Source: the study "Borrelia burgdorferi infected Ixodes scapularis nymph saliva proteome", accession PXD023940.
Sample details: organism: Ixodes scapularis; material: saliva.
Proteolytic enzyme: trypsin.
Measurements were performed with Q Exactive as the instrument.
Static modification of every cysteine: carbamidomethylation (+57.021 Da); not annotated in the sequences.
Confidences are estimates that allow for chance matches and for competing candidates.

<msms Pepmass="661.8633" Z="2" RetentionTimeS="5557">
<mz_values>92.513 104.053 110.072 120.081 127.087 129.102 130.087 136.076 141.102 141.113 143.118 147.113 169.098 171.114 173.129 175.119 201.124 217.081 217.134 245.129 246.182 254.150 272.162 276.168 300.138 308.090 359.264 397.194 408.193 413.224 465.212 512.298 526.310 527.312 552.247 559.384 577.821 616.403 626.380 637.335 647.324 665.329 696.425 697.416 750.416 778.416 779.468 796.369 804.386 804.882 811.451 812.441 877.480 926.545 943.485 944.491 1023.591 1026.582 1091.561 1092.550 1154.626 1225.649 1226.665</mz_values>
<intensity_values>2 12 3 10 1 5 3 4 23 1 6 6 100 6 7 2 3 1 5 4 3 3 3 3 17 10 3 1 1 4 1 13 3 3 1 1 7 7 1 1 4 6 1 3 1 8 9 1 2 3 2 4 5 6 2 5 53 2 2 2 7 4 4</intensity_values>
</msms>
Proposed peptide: PAMPFYGSLLVK, 99%
Elemental formula: C64H99N13O15S | Share of listed intensity explained: 75% | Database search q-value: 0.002 | Residues the ladder does not order: S8-L9
Fragment ions: 147.113 is y1, 246.182 is y2, 359.264 is y3, 559.384 is y5, 616.403 is y6, 779.468 is y7, 926.545 is y8, 1023.591 is y9, 512.298 is y9^2, 1154.626 is y10, 577.821 is y10^2, 1225.649 is y11, 169.098 is b2, 300.138 is b3, 397.194 is b4, 129.102 is y1-H2O, 130.087 is y1-NH3, 141.102 is a2, 173.129 is internal SL-CO, 201.124 is internal SL, 217.134 is internal PF-CO, 245.129 is internal PF, 408.193 is internal PFY, 465.212 is internal PFYG, 552.247 is internal PFYGS, 665.329 is internal PFYGSL, 104.053 is imm. M, 120.081 is imm. F, 136.076 is imm. Y